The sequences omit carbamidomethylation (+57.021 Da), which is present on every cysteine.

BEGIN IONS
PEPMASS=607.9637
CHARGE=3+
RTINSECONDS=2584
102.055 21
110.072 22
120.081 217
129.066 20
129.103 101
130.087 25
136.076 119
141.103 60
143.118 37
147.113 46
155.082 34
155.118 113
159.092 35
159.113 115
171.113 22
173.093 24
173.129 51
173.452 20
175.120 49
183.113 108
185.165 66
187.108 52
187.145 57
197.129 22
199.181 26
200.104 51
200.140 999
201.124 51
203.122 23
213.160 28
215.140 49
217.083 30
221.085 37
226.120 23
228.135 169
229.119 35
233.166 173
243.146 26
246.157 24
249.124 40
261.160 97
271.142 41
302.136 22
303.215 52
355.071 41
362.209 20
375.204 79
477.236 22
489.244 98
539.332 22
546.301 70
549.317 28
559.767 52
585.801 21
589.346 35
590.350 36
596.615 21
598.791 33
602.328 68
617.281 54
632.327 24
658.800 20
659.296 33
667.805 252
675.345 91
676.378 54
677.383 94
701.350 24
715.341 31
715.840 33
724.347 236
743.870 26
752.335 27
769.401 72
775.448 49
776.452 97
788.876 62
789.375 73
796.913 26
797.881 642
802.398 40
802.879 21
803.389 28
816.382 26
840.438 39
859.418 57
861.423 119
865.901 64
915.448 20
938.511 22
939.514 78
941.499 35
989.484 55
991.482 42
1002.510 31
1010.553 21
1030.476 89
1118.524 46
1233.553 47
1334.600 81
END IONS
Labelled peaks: imm(E) (102.055), imm(F) (120.081), y1-H2O (129.103), y1-NH3 (130.087), y1 (147.113), imm(W) (159.092), internal-LT-CO (187.145), internal-LT-H2O (197.129), a2 (200.140), internal-LT (215.140), internal-TD (217.083), b2 (228.135), internal-IF-CO (233.166), internal-IF (261.160), y2 (303.215), internal-FLT (362.209), b3 (375.204), internal-FLTD (477.236), y4 (546.301), y8++ (559.767), y9++ (617.281), y10-H2O++ (658.800), y10-NH3++ (659.296), y10++ (667.805), y5 (675.345), y11-H2O++ (715.341), y11-NH3++ (715.840), y11++ (724.347), y12-H2O++ (788.876), y12-NH3++ (789.375), y12++ (797.881), b7-NH3 (816.382), y6 (861.423), y7 (989.484), y8 (1118.524), y9 (1233.553), y10 (1334.600)
What it could be:
#1 NIFLTDEQWENERK (confidence 0.99)
Mods: none
Theoretical neutral mass: 1820.8693 Da
Error: -0.0 ppm
Backbone bonds with an ion: 11 of 13
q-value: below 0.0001
Stretches of unproven order: N1-I2, N11-E12

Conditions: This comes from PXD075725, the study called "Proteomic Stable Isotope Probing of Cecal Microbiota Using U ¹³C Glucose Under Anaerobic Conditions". Sample conditions: organism: mouse cecal microbiota; treatment: 100% U-13C glucose labelling; medium: deoxygenated M9 medium with 0.3 g/L sodium thioglycolate; setting: anaerobic incubation. Proteolysis was carried out with trypsin. Acquisition details: instrument Orbitrap Fusion Lumos, fragmentation HCD.